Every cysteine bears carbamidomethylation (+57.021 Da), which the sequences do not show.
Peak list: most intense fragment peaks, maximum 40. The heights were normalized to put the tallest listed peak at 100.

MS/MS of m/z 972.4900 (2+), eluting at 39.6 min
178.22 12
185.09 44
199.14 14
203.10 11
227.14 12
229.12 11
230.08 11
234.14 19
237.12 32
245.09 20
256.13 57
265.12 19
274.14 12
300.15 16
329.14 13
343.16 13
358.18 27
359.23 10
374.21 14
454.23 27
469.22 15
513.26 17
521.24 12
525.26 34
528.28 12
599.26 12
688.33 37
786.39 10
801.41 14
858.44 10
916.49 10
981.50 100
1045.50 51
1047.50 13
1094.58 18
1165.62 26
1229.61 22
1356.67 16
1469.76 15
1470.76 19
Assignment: TTALDNVALPM[+15.9949]IYAGYSK (confidence 99%)
Monoisotopic mass: 1942.9710 Da; Precursor error: -2.9 ppm; Matched intensity: 72%; Bond coverage: 10 of 17; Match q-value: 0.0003; Species: Flavobacterium johnsoniae
Fragment annotation:
| m/z | ion |
|---|---|
| 185.09 | b2-18 |
| 203.10 | b2 |
| 229.12 | int LD |
| 230.08 | int DN |
| 234.14 | y2 |
| 245.09 | int PM[+15.9949] |
| 256.13 | b3-18 |
| 274.14 | b3 |
| 300.15 | int ALD |
| 329.14 | int DNV |
| 343.16 | int LDN |
| 358.18 | int LPM[+15.9949] |
| 454.23 | y4 |
| 521.24 | int PM[+15.9949]IY |
| 525.26 | y5 |
| 599.26 | b6-17 |
| 688.33 | y6 |
| 786.39 | b8 |
| 801.41 | y7 |
| 981.50 | y9-64 |
| 1045.50 | y9 |
| 1094.58 | y10-64 |
| 1165.62 | y11-64 |
| 1229.61 | y11 |

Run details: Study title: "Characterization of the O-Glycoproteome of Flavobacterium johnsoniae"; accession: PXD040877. The sample was obtained from Flavobacterium johnsoniae UW101. Sample details: strain: UW101; material: soluble fraction; extract: SDS-PAGE gel bands, trypsin digest. The protease here was trypsin. Instrument used: Orbitrap Fusion Lumos.